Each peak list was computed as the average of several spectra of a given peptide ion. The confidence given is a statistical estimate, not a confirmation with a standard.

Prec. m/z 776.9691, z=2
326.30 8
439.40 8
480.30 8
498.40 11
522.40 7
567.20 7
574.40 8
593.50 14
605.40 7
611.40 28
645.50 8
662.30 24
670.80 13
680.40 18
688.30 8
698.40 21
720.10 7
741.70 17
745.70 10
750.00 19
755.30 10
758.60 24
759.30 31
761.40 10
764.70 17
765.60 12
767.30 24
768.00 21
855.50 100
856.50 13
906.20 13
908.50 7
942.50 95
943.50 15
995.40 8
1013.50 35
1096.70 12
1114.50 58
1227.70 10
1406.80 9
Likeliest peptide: VLLITASPLANEIAK
P(correct): 99%
Modified residues: none
Matched intensity: 70%
Bonds covered: 10 of 14
Protein: DNA damage tolerance protein rad31 (rad31, P79064)
Species: Schizosaccharomyces pombe
Order not shown by the fragments: V1-L2, N11-A14
Assigned peaks:
326.30	b3
439.40	b4
498.40	y10-H2O 2+
522.40	b5-H2O
574.40	y5
593.50	b6-H2O
605.40	y12-H2O 2+
611.40	b6
645.50	y6
670.80	y13 2+
680.40	b7-H2O
698.40	b7
758.60	y7
768.00	p-H2O 2+
855.50	y8
856.50	y8 13C
908.50	b9
942.50	y9
943.50	y9 13C
995.40	y10-H2O
1013.50	y10
1114.50	y11
1227.70	y12
1406.80	b14

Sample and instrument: This one is from Schizosaccharomyces pombe. How were the ions fragmented? By CID. MS2 resolution: low (0.5 m/z tolerance).